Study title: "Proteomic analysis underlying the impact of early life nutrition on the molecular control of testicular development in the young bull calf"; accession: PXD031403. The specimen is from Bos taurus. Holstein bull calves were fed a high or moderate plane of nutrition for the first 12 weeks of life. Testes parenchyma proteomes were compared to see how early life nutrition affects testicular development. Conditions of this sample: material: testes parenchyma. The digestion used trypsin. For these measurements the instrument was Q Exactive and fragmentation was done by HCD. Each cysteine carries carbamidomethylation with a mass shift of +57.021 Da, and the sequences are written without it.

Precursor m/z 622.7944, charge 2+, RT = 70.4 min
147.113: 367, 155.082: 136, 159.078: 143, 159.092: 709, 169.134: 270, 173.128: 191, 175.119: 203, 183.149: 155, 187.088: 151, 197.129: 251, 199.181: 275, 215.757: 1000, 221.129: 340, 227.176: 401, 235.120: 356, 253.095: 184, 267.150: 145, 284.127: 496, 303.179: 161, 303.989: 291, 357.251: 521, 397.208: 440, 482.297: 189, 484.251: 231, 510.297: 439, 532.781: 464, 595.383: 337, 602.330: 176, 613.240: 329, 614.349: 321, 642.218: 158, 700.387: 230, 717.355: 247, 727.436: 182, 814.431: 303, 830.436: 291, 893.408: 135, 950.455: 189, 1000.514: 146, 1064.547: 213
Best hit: EDWNDIDPIK 0.99
Molecular formula: C55H81N13O20
Precursor mass error: +1.7 ppm
Explained intensity: 21%
Backbone bonds with an ion: 5 of 9
Organism: Bos taurus
Neutral mass: 1243.574 Da
Annotated peaks: 147.113 y1; 357.251 y3; 700.387 y6; 814.431 y7; 1000.514 y8; 642.218 b5-18; 159.092 imm(W)